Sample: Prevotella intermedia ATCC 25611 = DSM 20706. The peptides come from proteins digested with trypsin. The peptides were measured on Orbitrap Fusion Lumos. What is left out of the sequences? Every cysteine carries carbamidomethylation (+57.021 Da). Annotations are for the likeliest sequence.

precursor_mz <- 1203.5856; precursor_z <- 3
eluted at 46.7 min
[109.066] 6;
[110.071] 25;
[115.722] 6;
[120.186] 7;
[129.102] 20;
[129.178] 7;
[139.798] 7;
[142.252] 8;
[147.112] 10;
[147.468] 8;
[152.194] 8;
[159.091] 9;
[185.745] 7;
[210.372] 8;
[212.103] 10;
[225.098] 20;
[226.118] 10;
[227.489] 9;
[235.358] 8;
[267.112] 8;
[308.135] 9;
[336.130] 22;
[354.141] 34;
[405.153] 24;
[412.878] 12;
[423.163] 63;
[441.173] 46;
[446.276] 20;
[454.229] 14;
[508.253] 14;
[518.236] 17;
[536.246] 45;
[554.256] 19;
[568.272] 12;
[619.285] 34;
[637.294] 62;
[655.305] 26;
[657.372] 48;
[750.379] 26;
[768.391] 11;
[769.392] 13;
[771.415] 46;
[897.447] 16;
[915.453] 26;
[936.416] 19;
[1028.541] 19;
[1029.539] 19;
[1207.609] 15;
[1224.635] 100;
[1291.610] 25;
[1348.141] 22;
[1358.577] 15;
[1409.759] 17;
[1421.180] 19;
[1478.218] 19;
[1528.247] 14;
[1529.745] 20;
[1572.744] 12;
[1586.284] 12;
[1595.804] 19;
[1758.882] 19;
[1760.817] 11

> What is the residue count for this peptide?
Number of residues: 31.

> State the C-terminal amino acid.
K, that is, lysine.

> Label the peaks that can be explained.
110.071	imm. H
129.102	y1-H2O
147.112	y1
159.091	imm. W
212.103	int. NP
225.098	int. SH
226.118	int. PQ
336.130	b3-H2O
354.141	b3
423.163	b4-H2O
441.173	b4
446.276	y3
454.229	int. PQLD
536.246	b5-H2O
554.256	b5
568.272	int. PQLDN
637.294	b6-H2O
655.305	b6
657.372	y5
750.379	b7-H2O
768.391	b7
771.415	y6
897.447	b8-H2O
915.453	b8
1028.541	b9
1029.539	b9 isotope
1207.609	y10-NH3
1224.635	y10
1409.759	y12
1421.180	y24²⁺
1528.247	y26²⁺
1572.744	b14
1595.804	y14
1758.882	y15

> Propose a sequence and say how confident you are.
ESHSITIFIGEDDKMFYGEGKPQLDNPNWLK (prob. 99%)